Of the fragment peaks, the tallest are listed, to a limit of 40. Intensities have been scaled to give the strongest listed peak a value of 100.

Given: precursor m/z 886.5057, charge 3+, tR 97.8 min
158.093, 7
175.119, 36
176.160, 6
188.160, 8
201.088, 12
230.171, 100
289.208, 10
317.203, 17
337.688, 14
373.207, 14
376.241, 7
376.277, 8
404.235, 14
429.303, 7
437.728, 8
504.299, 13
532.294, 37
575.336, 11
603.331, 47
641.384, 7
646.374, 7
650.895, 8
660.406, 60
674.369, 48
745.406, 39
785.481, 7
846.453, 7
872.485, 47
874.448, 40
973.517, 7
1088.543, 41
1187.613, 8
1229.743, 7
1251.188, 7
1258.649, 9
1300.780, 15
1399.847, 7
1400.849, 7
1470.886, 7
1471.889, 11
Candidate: [TMT6plex]-SSQAAAEVDVAVAK[TMT6plex]PDLTSALR
Assignment confidence: almost certain, 99%
Elemental formula: C109[13C]8H199N29[15N]2O38
Calculated mass: 2656.4801 Da
Intensity explained: 93%
Bonds covered: 16 of 21
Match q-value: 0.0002
Protein: Alpha-internexin (Ina, P46660)
Protein positions: 245-266
Protein's organism: Mus musculus
Observed mass: 2656.495 Da
Specificity: one end was not made by the enzyme
Residues whose order the peaks leave open: P15-D16, L17-L21
Marked peaks: intact tag 230.171; y6 660.406; b5 674.369; y8 872.485; b4 603.331; b9 1088.543; b7 874.448; b6 745.406; b3 532.294; y1 175.119; b1 317.203; y10 1300.780; internal LTSA 373.207; b2 404.235; a3 504.299; internal AE 201.088; a4 575.336; y12+i 1471.889; a1 289.208; b11 1258.649; y10^2 650.895; b10 1187.613; y13^2 785.481; y11+i 1400.849; y12 1470.886; b8 973.517; internal AK[TMT6plex] 429.303; y1-NH3 158.093; a7 846.453; y11 1399.847; y9 1229.743; a2 376.241; a5 646.374; internal AK[TMT6plex]PD 641.384

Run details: The specimen is from Mus musculus. Experimental condition: material: spinal cord, Triton X-100 insoluble fraction; extract: 0.5% Triton X-100 insoluble fraction. The protein sample was treated with trypsin for digestion. MS used: Orbitrap Fusion Lumos.